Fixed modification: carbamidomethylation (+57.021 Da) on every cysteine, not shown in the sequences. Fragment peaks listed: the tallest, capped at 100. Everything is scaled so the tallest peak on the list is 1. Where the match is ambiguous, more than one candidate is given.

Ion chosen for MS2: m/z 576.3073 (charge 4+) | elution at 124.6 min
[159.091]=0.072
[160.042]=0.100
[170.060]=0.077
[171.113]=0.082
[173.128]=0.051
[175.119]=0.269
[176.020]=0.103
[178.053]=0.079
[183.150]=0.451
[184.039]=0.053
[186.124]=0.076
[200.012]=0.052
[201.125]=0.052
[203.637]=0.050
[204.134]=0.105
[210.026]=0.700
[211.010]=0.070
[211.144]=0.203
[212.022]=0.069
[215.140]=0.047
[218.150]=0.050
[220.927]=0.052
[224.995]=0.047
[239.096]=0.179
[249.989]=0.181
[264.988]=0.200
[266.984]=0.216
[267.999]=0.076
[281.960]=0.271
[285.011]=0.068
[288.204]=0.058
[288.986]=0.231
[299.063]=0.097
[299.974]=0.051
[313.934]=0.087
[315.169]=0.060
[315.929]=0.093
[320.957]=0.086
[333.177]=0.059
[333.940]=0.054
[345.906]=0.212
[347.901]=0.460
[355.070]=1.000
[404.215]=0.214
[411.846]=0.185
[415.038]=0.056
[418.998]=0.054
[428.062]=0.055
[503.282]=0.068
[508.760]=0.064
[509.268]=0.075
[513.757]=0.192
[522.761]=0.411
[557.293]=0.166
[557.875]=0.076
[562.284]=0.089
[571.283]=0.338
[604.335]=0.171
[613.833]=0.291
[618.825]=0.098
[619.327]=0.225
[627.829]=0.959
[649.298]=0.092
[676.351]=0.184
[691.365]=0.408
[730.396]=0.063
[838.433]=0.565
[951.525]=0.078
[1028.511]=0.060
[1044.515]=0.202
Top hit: KGGEKWDGSVPLPIFSTVAEGK
Est. probability: 0.99
Formula: C105H164N26O32
Bonds covered: 12 of 21
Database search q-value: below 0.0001
Stretches of unproven order: K1-G2, G3-V10, G21-K22
Annotated peaks: 204.134 -> y2, 333.177 -> y3, 404.215 -> y4, 503.282 -> y5, 604.335 -> y6, 691.365 -> y7, 838.433 -> y8, 951.525 -> y9, 186.124 -> b2, 1044.515 -> b10, 522.761 -> b10²⁺, 571.283 -> b11²⁺, 627.829 -> b12²⁺, 676.351 -> b13²⁺, 315.169 -> y3-H2O, 513.757 -> b10-H2O²⁺, 562.284 -> b11-H2O²⁺, 618.825 -> b12-H2O²⁺, 159.091 -> imm W

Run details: Protease for the digest: trypsin. Which instrument? Q Exactive.